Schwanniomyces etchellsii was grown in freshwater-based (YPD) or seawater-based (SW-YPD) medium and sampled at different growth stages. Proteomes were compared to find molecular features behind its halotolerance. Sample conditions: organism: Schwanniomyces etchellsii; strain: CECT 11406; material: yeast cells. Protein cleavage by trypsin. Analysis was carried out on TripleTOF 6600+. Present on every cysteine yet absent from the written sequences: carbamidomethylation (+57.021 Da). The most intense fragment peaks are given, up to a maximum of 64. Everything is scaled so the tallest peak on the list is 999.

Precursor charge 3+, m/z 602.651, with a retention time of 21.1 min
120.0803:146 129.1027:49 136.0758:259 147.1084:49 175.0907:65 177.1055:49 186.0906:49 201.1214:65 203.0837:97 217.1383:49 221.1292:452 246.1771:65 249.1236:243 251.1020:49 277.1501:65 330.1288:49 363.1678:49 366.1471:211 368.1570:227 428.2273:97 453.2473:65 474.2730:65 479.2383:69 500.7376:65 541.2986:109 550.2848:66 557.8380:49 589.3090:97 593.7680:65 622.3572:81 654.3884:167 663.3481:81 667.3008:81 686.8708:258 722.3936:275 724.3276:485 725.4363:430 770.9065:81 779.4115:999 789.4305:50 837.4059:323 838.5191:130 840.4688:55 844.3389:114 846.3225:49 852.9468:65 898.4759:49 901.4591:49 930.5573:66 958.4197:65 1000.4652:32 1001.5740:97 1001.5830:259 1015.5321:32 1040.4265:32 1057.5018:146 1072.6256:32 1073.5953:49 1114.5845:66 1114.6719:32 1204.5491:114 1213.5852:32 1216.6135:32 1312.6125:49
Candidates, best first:
#1 TFNAEEALINRDSVVK (90%)
PTMs: none
Elemental formula: C78H128N22O27
Theoretical neutral mass: 1804.9319 Da
Backbone bonds with an ion: 7 of 15
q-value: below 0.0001
Precursor neutral mass: 1804.931 Da
Order taken from the database: A7-V14, V15-K16
Fragment ions:
120.0803 146 F immonium
129.1027 49 y1-H2O
136.0758 259 unassigned
147.1084 49 unassigned
175.0907 65 unassigned
177.1055 49 unassigned
186.0906 49 unassigned
201.1214 65 unassigned
203.0837 97 unassigned
217.1383 49 unassigned
221.1292 452 a2
246.1771 65 y2
249.1236 243 b2
251.1020 49 unassigned
277.1501 65 unassigned
330.1288 49 internal AEE
363.1678 49 b3
366.1471 211 unassigned
368.1570 227 unassigned
428.2273 97 unassigned
453.2473 65 unassigned
474.2730 65 unassigned
479.2383 69 unassigned
500.7376 65 unassigned
541.2986 109 unassigned
550.2848 66 unassigned
557.8380 49 y10^2
589.3090 97 unassigned
593.7680 65 unassigned
622.3572 81 y11^2
654.3884 167 unassigned
663.3481 81 unassigned
667.3008 81 unassigned
686.8708 258 y12^2
722.3936 275 y13^2
724.3276 485 unassigned
725.4363 430 unassigned
770.9065 81 y14-NH3^2
779.4115 999 y14^2
789.4305 50 unassigned
837.4059 323 unassigned
838.5191 130 unassigned
840.4688 55 unassigned
844.3389 114 unassigned
846.3225 49 unassigned
852.9468 65 y15^2
898.4759 49 unassigned
901.4591 49 unassigned
930.5573 66 unassigned
958.4197 65 unassigned
1000.4652 32 unassigned
1001.5740 97 unassigned
1001.5830 259 unassigned
1015.5321 32 unassigned
1040.4265 32 unassigned
1057.5018 146 unassigned
1072.6256 32 unassigned
1073.5953 49 unassigned
1114.5845 66 unassigned
1114.6719 32 y10
1204.5491 114 unassigned
1213.5852 32 unassigned
1216.6135 32 unassigned
1312.6125 49 unassigned
Further peaks fit a co-eluting peptide: FGYLGGDGFSGK/2 at m/z 602.79, with 667.30: y7; 724.33: y8; 837.41: y9; 1057.50: y11